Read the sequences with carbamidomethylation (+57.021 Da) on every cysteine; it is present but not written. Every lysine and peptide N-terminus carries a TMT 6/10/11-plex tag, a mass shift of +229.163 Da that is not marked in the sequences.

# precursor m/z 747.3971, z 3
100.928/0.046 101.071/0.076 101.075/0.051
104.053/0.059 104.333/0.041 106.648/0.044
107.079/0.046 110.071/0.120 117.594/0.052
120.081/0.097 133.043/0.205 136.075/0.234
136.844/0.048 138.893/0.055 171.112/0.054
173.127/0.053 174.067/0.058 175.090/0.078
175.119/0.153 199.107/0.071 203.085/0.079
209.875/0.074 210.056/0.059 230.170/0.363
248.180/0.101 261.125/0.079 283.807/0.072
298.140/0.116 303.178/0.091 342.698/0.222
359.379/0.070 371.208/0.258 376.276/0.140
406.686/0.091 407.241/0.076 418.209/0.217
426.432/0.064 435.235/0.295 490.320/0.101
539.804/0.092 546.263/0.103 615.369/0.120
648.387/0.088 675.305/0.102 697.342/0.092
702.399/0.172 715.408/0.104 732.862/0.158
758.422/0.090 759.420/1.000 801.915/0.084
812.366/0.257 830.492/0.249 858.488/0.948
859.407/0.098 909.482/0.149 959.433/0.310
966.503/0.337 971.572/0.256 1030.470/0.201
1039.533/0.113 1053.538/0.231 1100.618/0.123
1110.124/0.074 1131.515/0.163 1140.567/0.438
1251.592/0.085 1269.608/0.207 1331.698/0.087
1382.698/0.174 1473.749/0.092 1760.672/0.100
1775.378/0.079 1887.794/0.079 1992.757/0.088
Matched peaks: {"y1 +R": 175.12, "y3 +PY": 435.24, "y7": 909.48, "y8 +G": 966.50, "y9 +S": 1053.54, "y10 +S": 1140.57, "y11 +E": 1269.61, "y12 +I": 1382.70, "b4": 615.37, "b5 +S": 702.40, "b6 +G": 759.42, "b7 +V": 858.49, "b8 +I": 971.57, "b9 +E": 1100.62, "b12 +SSG": 1331.70, "y3-NH3": 418.21, "y11-H2O": 1251.59, "a7": 830.49, "internal PT-CO": 171.11, "internal PT": 199.11, "internal YP": 261.13, "immonium Q": 101.07, "immonium Y": 136.08, "tag ion": 230.17}
Call: VTGQSGVIESSGYPTLPYR 99%
Modifications: only the fixed ones
Formula: C97[13C]4H159N24[15N]O32
Calculated monoisotopic mass: 2239.1688 Da
Precursor mass error: +0.3 ppm
Bonds covered: 11 of 18
Species: Felis catus
Measured neutral mass: 2239.169 Da
Residues whose order the peaks leave open: V1-Q4, Y13-L16, P17-Y18

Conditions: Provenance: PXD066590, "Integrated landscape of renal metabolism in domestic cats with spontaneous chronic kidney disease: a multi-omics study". The specimen is from Felis catus. Conditions of this sample: material: kidney medulla. Digested with trypsin. Which instrument? Orbitrap Fusion Lumos.